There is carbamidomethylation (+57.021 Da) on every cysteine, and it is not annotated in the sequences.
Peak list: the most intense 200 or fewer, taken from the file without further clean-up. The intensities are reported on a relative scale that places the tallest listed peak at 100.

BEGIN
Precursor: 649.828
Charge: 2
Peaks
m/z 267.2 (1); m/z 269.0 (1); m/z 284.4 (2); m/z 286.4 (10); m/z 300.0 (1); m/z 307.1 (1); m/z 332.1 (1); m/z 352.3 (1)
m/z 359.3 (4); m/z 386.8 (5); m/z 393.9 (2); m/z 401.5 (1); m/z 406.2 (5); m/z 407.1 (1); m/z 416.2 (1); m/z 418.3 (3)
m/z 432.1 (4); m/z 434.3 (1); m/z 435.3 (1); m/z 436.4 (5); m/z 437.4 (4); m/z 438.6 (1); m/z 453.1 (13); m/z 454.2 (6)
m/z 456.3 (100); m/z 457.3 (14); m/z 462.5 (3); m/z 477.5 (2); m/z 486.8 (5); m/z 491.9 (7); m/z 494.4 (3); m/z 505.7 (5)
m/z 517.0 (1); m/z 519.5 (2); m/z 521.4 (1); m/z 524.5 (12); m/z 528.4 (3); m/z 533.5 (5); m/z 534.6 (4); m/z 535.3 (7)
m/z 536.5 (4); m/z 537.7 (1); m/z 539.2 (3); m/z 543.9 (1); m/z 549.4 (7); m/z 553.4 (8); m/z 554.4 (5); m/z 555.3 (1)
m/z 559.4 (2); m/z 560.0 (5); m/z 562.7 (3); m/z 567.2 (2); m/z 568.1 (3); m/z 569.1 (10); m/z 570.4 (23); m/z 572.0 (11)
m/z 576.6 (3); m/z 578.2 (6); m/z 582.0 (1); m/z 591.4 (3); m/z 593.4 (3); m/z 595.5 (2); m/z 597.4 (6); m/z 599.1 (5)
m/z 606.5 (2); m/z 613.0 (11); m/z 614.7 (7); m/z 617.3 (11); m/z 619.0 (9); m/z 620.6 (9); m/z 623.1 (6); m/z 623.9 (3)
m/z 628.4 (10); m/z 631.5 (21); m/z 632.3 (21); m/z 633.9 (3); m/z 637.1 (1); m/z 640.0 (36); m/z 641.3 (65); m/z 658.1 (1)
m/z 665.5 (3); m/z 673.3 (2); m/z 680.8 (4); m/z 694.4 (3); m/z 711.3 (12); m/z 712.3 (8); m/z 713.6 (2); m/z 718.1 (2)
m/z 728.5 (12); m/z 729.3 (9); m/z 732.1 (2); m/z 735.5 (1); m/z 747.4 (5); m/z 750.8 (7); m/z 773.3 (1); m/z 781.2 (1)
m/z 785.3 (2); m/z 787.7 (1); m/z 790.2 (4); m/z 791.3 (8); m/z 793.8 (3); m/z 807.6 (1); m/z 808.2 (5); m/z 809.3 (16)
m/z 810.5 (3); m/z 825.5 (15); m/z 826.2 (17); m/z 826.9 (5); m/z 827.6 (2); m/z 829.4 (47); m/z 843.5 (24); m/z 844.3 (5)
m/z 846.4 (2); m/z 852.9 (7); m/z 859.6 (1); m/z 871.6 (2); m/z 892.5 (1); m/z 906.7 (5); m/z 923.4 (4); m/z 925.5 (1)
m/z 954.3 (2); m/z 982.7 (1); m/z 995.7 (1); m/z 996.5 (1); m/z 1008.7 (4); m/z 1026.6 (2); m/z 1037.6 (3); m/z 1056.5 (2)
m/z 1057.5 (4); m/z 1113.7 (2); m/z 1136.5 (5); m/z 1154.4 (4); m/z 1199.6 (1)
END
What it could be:
* GGAGNLTSANPPSR: 99%
PTMs: none
Backbone bonds with an ion: 7 of 13
Source protein: Uncharacterized protein (M408DRAFT_30571, A0A0C3AJH1)
Position in protein: 73-86
Taxon: Serendipita vermifera
Precursor neutral mass: 1297.641 Da
Residues the ladder does not order: G1-A3, G4-L6, S8-A9, S13-R14
Peak identities: y3 = 359.3; b6-NH3 = 453.1; y4 = 456.3; y4 13C = 457.3; y5 = 570.4; b9-H2O or y7-NH3 = 711.3; y7 = 728.5; b10-H2O = 825.5; b10-NH3 = 826.2; y8 = 829.4; b10 = 843.5; b11-NH3 = 923.4; b12 = 1037.6; y11 = 1113.7

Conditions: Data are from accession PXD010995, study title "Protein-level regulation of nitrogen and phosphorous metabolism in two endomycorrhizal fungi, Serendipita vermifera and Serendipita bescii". Origin (species): Serendipita vermifera MAFF 305830. The sample: method: 2D LC-MS/MS, LTQ Orbitrap. The sample was digested using trypsin. Fragment m/z values are accurate only to about 0.5.